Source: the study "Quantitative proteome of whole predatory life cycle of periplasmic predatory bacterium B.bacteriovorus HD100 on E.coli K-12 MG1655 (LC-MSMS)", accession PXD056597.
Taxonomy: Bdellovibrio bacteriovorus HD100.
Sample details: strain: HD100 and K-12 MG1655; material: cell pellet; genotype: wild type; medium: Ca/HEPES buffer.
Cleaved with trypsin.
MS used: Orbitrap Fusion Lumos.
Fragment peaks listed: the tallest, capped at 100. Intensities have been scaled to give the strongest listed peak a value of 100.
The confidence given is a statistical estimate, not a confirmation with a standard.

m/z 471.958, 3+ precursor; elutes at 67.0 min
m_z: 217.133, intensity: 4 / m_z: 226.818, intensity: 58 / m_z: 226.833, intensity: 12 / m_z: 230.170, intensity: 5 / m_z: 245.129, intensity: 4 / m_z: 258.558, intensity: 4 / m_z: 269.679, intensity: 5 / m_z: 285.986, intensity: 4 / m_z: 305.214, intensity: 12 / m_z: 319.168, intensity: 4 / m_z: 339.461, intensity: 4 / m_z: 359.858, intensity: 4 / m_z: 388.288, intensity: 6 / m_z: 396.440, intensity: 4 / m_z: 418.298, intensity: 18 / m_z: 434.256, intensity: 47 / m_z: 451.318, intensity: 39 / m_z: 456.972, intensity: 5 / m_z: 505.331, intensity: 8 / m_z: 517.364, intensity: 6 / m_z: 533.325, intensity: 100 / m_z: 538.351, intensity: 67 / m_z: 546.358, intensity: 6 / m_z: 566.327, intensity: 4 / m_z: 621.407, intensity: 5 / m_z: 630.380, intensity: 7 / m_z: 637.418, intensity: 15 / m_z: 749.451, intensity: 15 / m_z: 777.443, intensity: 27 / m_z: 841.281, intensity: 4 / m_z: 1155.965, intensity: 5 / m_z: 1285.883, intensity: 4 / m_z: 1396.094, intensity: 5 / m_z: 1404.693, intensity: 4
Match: (+304.21)-EVPFVSK(+304.21)
P(correct): 0.98
Modified residues: a TMTpro tag on the N-terminus and a TMTpro tag on K7
Calculated monoisotopic mass: 1412.8524 Da
Cleavages seen: 6 of 6
Measured neutral mass: 1412.852 Da
Residues the ladder does not order: none
Peaks accounted for:
217.133	int PF-CO
245.129	int PF
269.679	y2^2+
305.214	cleaved tag
434.256	b1
451.318	y1
505.331	a2
533.325	b2
538.351	y2
630.380	b3
637.418	y3
749.451	a4
777.443	b4